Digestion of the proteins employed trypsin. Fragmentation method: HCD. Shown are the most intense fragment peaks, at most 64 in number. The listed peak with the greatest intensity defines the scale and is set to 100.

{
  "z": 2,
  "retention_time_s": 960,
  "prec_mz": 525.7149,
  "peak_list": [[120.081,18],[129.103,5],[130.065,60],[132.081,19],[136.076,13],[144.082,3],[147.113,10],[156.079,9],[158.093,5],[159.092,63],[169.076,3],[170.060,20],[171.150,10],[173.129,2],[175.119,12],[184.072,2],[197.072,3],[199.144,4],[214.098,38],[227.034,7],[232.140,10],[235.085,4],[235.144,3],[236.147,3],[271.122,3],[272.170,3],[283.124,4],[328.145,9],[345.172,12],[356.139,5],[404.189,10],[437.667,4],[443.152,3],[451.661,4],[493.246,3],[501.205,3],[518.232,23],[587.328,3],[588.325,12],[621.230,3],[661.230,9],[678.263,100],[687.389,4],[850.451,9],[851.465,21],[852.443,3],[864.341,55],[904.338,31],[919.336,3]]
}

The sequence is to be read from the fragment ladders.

Neutral mass 1049.415 Da (precursor m/z 525.7149, 2+).

Stepping through the y ions from the C-terminus, beginning from water plus a proton (19.018):
y1 175.119: +156.101 = R
y2 232.140: +57.021 = G
y3 404.189: +172.049 = D(+57.02)
y4 518.232: +114.043 = N
y5 678.263: +160.031 = C(+57.02)
y6 864.341: +186.078 = W
Remaining mass between the last y ion and MH+: 186.08 = W

We match the spectrum to WWC[Carbamidomethyl]ND[Carbamidomethyl]GR, calculated mass 1049.414 Da.

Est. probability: 0.90
Peaks accounted for: 175.119 y1+ | 232.140 y2+ | 404.189 y3+ | 518.232 y4+ | 678.263 y5+ | 864.341 y6+ | 158.093 y1-NH3+ | 501.205 y4-NH3+ | 661.230 y5-NH3+ | 345.172 a2+ | 159.092 imm(W)